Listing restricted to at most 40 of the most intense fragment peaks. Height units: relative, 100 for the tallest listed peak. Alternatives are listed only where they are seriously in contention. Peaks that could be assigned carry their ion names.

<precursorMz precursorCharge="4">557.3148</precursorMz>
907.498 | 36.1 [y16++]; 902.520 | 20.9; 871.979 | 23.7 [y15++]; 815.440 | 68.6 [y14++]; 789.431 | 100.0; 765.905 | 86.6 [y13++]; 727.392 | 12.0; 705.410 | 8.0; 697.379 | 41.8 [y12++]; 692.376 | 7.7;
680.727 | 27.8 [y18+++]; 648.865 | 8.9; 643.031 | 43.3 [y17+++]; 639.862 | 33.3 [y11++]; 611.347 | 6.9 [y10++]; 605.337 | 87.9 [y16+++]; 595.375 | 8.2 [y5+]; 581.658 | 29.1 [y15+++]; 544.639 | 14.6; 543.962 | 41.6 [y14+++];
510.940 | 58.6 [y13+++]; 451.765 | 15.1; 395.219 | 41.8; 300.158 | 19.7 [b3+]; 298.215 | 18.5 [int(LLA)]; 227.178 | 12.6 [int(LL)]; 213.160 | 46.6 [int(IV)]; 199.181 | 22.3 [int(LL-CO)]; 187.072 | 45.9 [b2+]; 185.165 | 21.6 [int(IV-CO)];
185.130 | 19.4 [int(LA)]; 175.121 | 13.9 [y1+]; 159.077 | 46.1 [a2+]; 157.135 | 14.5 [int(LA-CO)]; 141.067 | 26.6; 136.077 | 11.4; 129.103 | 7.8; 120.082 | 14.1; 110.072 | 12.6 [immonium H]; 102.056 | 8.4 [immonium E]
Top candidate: GELLAIVHDGRPLMEAVHLR
Chance of being right: 0.99
Next best: none
Modifications: none; Elemental formula: C98H164N30O27S; Precursor error: +8.9 ppm; Share of listed intensity explained: 76%; Backbone bonds with an ion: 11 of 19; Protein: Phosphodiesterase (C3Y92_16880, A0A4P6HPW8); Residues: 334-353; Precursor neutral mass: 2225.230 Da

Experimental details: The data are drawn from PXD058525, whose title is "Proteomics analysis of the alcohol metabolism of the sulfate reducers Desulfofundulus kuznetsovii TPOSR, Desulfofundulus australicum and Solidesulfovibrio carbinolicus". Recorded for this sample: material: cells; genotype: wild type; treatment: electron donor: methanol; dose: 20 mM; medium: sulfate basal medium with cobalt and vitamin B12; time: mid-exponential phase. The protease here was trypsin. MS instrument: Orbitrap Exploris 480 | fragmentation: HCD.